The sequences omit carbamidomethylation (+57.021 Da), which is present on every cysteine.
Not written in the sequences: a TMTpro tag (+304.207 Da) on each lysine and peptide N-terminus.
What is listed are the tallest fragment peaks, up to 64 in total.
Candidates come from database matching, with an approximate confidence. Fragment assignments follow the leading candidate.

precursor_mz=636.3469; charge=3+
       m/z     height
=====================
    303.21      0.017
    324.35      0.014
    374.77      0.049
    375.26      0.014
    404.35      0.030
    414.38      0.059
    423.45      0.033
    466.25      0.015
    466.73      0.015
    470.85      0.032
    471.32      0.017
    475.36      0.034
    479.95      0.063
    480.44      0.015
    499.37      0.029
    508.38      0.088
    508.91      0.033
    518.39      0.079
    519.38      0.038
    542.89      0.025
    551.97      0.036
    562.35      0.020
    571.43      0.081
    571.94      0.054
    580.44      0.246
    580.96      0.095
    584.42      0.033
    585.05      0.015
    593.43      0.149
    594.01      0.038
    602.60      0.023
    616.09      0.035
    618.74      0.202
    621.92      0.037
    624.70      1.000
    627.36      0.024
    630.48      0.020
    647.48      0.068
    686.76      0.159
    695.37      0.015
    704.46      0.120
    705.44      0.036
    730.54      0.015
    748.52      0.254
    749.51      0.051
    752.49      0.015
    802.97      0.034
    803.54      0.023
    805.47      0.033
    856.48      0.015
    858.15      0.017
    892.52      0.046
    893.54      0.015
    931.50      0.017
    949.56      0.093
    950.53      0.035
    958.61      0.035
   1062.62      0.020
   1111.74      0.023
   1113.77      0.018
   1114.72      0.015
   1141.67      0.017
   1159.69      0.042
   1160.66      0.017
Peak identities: 404.35 [y3 +TQR], 518.39 [y4 +N], 704.46 [y5 +W], 805.47 [y6 +T], 892.52 [y7 +S], 949.56 [y8 +G], 475.36 [y8²⁺], 1062.62 [y9 +I], 1159.69 [y10 +P], 580.44 [y10²⁺], 647.48 [b3 +TIQ], 748.52 [b4 +T], 958.61 [b6 +PI], 508.38 [b7²⁺ +G], 551.97 [b8²⁺ +S], 602.60 [b9²⁺ +T], 802.97 [b12²⁺ +WNT], 571.43 [y10-H2O²⁺], 621.92 [y11-H2O²⁺], 499.37 [b7-H2O²⁺], 542.89 [b8-H2O²⁺], 593.43 [b9-H2O²⁺], 686.76 [b10-H2O²⁺ or y12-NH3²⁺], 705.44 [y5 iso1], 749.51 [b4 iso1], 893.54 [y7 iso1], 950.53 [y8 iso1], 1160.66 [y10 iso1]
Ranking:
  TIQTPIGSTWNTQR (confidence 0.99)
Formula: C77[13C]7H136N22[15N]2O26; Precursor mass error: -2.3 ppm; Residues whose order the peaks leave open: T1-Q3, Q13-R14

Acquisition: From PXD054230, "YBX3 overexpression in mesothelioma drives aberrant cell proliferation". The sample under study is from Homo sapiens. Recorded for this sample: material: cultured cells; extract: OOPS interface (RNA-bound proteins); mixed conditions: mesothelioma patient-derived cell lines 7T, 8T, 13T and healthy primary control cells. The digesting enzyme was trypsin. MS/MS on Orbitrap Fusion Lumos, fragmentation by CID. Fragment m/z values are accurate only to about 0.5.